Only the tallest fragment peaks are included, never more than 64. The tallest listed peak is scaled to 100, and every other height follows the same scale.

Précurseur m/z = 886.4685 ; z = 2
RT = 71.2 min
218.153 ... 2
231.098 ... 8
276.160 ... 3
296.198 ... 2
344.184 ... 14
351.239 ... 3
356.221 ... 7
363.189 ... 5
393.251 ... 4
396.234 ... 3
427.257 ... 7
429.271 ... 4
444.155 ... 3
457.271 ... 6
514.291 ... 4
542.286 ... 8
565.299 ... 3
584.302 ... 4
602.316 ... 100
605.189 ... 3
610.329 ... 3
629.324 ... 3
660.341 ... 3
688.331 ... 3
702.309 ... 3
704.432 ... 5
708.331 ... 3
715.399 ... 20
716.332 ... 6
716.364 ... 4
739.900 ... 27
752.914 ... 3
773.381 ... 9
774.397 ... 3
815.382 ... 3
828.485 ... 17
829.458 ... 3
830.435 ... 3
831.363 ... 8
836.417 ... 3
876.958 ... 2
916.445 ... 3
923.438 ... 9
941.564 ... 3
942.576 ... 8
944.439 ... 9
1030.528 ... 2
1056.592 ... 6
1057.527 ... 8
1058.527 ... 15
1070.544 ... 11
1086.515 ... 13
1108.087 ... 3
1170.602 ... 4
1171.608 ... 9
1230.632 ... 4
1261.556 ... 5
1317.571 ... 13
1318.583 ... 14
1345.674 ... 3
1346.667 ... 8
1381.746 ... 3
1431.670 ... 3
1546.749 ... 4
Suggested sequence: ILEADC(pam)DILIPAASEK - 0.99
Modifications: propionamide on C6
Molecular formula: C77H130N18O27S
Precursor mass error: +8.5 ppm
Explained intensity: 50%
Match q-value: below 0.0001
Protein match: Glutamate dehydrogenase 1, mitochondrial (GLUD1, P00367)
Organism: Homo sapiens
Peptide ends: one end was not made by the enzyme
Order taken from the database: P11-A13, E15-K16
Peak annotations:
y2: 276.160
y3: 363.189
y6: 602.316
y7: 715.399
y8: 828.485
y9: 941.564
y10: 1056.592
y11: 1230.632
y12: 1345.674
y14++: 773.381
b3: 356.221
b4: 427.257
b5: 542.286
b6: 716.332
b7: 831.363
b8: 944.439
b9: 1057.527
b10: 1170.602
y6-H2O: 584.302
a5: 514.291
a6: 688.331
a8: 916.445

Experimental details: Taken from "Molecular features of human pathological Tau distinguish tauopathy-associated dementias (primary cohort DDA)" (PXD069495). The sample was taken from Homo sapiens. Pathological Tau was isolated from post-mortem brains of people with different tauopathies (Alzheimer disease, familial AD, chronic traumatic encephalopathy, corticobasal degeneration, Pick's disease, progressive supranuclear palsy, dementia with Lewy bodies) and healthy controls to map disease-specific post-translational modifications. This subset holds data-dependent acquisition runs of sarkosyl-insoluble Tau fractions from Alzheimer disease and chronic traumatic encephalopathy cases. Experimental condition: material: cerebral cortex; clinical group: chronic traumatic encephalopathy; extract: sarkosyl-insoluble fraction. The protease used was trypsin. Instrument: timsTOF Pro.